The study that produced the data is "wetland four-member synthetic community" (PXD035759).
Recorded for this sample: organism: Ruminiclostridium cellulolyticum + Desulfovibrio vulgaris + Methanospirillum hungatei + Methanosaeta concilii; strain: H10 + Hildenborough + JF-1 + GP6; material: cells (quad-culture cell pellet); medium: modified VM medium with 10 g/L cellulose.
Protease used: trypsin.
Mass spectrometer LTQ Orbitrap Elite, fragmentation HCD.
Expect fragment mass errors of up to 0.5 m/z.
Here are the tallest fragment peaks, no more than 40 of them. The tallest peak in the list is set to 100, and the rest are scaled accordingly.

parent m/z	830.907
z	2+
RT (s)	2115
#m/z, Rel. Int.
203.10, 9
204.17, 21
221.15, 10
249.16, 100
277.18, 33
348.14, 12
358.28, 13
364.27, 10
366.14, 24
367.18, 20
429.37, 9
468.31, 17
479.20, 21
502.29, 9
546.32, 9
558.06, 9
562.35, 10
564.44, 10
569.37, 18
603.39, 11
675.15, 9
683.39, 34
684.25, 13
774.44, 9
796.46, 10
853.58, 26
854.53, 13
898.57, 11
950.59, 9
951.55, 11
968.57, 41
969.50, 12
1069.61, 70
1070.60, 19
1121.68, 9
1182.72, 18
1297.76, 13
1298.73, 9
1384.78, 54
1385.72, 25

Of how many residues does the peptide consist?
15 residues long.

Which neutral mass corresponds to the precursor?
The calculation (m/z − 1.00728) × 2 returns 1659.799 Da.

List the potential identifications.
IYSDLTDGINTTYGK
Posterior probability: 99%

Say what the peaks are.
* 204.17 = y2
* 468.31 = y4
* 569.37 = y5
* 683.39 = y6
* 796.46 = y7
* 853.58 = y8
* 968.57 = y9
* 1069.61 = y10
* 1182.72 = y11
* 1297.76 = y12
* 1384.78 = y13
* 774.44 = y14++
* 277.18 = b2
* 364.27 = b3
* 479.20 = b4
* 951.55 = y9-NH3
* 249.16 = a2
* 564.44 = a5
* 950.59 = a9 or y9-H2O
* 684.25 = y6 iso1
* 854.53 = y8 iso1
* 969.50 = y9 iso1
* 1070.60 = y10 iso1
* 1298.73 = y12 iso1
* 1385.72 = y13 iso1